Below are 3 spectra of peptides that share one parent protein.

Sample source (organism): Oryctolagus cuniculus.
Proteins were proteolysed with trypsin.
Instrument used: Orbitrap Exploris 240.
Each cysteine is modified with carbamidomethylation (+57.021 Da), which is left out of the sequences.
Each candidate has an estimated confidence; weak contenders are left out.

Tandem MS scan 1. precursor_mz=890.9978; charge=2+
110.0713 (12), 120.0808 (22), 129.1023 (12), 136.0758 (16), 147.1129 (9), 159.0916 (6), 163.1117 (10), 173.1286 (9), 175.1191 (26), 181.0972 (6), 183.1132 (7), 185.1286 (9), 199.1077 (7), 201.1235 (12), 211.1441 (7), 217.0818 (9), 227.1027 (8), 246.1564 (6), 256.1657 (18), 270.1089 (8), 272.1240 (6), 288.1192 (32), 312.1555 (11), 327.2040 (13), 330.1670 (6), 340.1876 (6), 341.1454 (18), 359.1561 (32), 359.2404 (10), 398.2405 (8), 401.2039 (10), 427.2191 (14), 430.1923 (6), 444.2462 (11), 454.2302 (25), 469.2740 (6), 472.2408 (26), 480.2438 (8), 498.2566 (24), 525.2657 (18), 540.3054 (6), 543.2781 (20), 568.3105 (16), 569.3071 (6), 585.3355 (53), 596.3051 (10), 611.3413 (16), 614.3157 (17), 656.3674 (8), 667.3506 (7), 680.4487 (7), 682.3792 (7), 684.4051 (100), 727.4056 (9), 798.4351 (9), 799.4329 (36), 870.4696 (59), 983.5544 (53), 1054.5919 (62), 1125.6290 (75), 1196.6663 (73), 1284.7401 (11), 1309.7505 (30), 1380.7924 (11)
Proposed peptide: ISEAALAAALADVPELAR
Probability: 99%
Marked peaks:
  173.1286 a2
  175.1191 y1
  183.1132 b2-H2O
  185.1286 int AL
  199.1077 int PE-CO
  201.1235 b2
  217.0818 int SE
  227.1027 int PE
  246.1564 y2
  256.1657 int AAL
  270.1089 int SEA-H2O
  272.1240 int EAA
  288.1192 int SEA
  312.1555 b3-H2O
  327.2040 int AALA
  330.1670 b3
  340.1876 int PEL
  359.1561 int SEAA
  359.2404 y3
  401.2039 b4
  444.2462 a5
  454.2302 b5-H2O
  472.2408 b5
  568.3105 y5-NH3
  656.3674 b7
  682.3792 y14-NH3^2
  684.4051 y6
  727.4056 b8
  798.4351 b9
  799.4329 y7
  870.4696 y8
  983.5544 y9
  1054.5919 y10
  1125.6290 y11
  1309.7505 y13
  1380.7924 y14

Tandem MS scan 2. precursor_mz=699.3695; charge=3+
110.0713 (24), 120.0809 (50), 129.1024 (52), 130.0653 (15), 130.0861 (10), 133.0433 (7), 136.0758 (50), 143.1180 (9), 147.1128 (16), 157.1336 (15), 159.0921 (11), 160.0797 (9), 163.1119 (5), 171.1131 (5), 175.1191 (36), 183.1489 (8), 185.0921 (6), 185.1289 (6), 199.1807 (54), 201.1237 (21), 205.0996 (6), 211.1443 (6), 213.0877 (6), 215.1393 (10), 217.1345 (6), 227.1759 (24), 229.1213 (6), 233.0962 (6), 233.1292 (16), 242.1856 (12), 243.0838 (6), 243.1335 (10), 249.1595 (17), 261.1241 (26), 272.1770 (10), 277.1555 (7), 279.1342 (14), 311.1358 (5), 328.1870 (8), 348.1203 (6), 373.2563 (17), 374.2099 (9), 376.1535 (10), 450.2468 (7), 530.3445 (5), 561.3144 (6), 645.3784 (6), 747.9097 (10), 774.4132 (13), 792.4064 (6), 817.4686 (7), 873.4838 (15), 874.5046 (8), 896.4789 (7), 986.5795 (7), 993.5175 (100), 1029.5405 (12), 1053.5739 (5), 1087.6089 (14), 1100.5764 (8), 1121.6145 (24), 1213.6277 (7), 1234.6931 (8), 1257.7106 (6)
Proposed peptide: LLEMDPYLKPFAVEFQR
Probability: 99%
Marked peaks:
  120.0809 imm F
  136.0758 imm Y
  143.1180 int AV-CO
  171.1131 int AV
  175.1191 y1
  185.0921 int DP-CO
  199.1807 a2
  213.0877 int DP
  215.1393 int LE-CO
  227.1759 b2
  233.1292 int PY-CO
  242.1856 int LK
  243.1335 int LE
  249.1595 int YL-CO
  261.1241 int PY
  277.1555 int YL
  374.2099 int PYL
  376.1535 int DPY
  450.2468 y3
  561.3144 y9^2
  747.9097 y12^2
  993.5175 y8
  1121.6145 y9
  1234.6931 y10

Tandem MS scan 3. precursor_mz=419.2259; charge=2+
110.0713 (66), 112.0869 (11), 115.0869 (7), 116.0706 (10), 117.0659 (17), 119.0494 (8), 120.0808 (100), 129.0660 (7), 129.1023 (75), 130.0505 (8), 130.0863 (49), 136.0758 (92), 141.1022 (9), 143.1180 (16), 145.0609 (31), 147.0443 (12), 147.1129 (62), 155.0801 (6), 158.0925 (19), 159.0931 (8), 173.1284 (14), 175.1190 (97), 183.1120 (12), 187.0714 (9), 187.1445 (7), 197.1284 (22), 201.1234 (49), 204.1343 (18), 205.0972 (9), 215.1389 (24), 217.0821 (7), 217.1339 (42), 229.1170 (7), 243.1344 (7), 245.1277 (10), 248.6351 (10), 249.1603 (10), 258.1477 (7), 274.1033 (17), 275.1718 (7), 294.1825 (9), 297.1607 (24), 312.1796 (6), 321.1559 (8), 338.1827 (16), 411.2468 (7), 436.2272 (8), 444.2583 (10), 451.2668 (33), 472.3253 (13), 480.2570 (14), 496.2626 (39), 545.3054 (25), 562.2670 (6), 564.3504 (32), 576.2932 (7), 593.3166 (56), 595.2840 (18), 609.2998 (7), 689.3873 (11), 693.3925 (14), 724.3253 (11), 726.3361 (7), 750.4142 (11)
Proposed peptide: SGEILYR
Probability: 99%
Marked peaks:
  112.0869 imm R-NH3
  117.0659 a2
  136.0758 imm Y
  145.0609 b2
  158.0925 y1-NH3
  175.1190 y1
  274.1033 b3
  321.1559 y2-NH3
  338.1827 y2
  451.2668 y3
  564.3504 y4
  693.3925 y5
  750.4142 y6

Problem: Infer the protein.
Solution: 1,4-alpha-glucan-branching enzyme (GBE1, A0A5F9C8G2).

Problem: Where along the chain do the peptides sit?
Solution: ISEAALAAALADVPELAR (25-42), LLEMDPYLKPFAVEFQR (43-59), SGEILYR (162-168).

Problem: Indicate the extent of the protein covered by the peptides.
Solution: 42 of the 724 residues, or 6%.